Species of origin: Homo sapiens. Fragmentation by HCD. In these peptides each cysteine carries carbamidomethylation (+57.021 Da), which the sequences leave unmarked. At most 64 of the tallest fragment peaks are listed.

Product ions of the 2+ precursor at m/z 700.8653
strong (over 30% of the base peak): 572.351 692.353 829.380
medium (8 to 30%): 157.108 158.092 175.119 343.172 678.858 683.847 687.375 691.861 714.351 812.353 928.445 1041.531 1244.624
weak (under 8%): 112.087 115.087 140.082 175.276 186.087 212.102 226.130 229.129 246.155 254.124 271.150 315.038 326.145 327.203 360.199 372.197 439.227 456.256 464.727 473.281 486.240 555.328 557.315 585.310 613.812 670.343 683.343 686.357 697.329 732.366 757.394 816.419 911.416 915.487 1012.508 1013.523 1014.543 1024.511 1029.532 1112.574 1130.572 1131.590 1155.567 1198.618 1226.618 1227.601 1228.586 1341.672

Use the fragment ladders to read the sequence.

Precursor m/z = 700.8653, charge = 2+, neutral mass = 1399.716 Da.

y ions in order from the C-terminus, measured from water plus a proton (19.018):
y1 175.119: +156.101 = R
y2 246.155: +71.036 = A
y3 360.199: +114.044 = N
y4 473.281: +113.082 = L/I
y5 572.351: +99.070 = V
y6 687.375: +115.024 = D
y7 816.419: +129.044 = E
y8 915.487: +99.068 = V
y9 1029.532: +114.045 = N
y10 1130.572: +101.040 = T
y11 1244.624: +114.052 = N
The whole peptide (MH+) lies 156.10 above the last y ion, matching R

b series, reading in from the N-terminus, initial value a proton (1.007):
b2 271.150: +270.143 = a gap consistent with N + R
b3 372.197: +101.047 = T
b4 486.240: +114.043 = N
b5 585.310: +99.070 = V
b6 714.351: +129.041 = E
b7 829.380: +115.029 = D
b8 928.445: +99.065 = V
b9 1041.531: +113.086 = L/I
b10 1155.567: +114.036 = N
b11 1226.618: +71.051 = A
Going from the last b ion to the whole peptide (MH+ minus water): 156.09 = R

The matching peptide is RNTNVEDVLNAR; 1399.717 Da is its calculated mass. The mass differences alone cannot distinguish L from I.

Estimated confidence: 0.99
Fragment assignments: 112.087 -> imm R-NH3 | 157.108 -> y1-H2O | 158.092 -> y1-NH3 | 175.119 -> y1 | 186.087 -> int. NA | 229.129 -> y2-NH3 | 246.155 -> y2 | 254.124 -> b2-NH3 | 271.150 -> b2 | 327.203 -> int. VLN | 343.172 -> y3-NH3 | 360.199 -> y3 | 372.197 -> b3 | 456.256 -> y4-NH3 | 464.727 -> b8++ | 473.281 -> y4 | 486.240 -> b4 | 555.328 -> y5-NH3 | 557.315 -> a5 | 572.351 -> y5 | 585.310 -> b5 | 613.812 -> b11++ | 670.343 -> y6-NH3 | 686.357 -> a6 | 687.375 -> y6 | 691.861 -> precursor-H2O++ | 692.353 -> precursor-NH3++ | 697.329 -> b6-NH3 | 714.351 -> b6 | 812.353 -> b7-NH3 | 816.419 -> y7 | 829.380 -> b7 | 911.416 -> b8-NH3 | 915.487 -> y8 | 928.445 -> b8 | 1012.508 -> y9-NH3 | 1024.511 -> b9-NH3 | 1029.532 -> y9 | 1041.531 -> b9 | 1112.574 -> y10-H2O | 1130.572 -> y10 | 1155.567 -> b10 | 1198.618 -> a11 | 1226.618 -> b11 | 1227.601 -> y11-NH3 | 1244.624 -> y11